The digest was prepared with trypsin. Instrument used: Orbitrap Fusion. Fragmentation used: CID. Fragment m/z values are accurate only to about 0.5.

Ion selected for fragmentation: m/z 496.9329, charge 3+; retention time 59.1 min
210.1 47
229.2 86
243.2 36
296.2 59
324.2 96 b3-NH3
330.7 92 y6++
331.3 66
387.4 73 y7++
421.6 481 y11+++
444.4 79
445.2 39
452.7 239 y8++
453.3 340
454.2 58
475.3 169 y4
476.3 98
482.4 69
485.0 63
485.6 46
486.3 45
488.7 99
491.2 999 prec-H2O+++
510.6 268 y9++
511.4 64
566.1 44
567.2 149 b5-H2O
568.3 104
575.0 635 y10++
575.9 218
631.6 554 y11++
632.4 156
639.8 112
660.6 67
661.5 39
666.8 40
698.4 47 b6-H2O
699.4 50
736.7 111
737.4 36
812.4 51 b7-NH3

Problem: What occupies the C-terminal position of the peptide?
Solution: R (arginine).

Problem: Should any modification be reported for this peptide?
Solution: None.

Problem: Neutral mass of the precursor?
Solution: Neutral mass = 3 × (m/z − 1.00728) = 1487.777 Da.

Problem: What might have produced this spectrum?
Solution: QVIEDMLGKGWGR, probability 99%

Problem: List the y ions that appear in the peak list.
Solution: y4, y6, y7, y8, y9, y10 and y11.

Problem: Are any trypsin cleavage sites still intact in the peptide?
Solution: 1, C-terminal to K9.

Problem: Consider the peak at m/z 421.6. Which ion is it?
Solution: m/z 421.6 is identified as y11+++, representing the last 11 residues (IEDMLGKGWGR), charge 3+.

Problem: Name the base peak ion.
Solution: The annotation at m/z 491.2 is prec-H2O+++, which stands for the whole peptide after loss of water.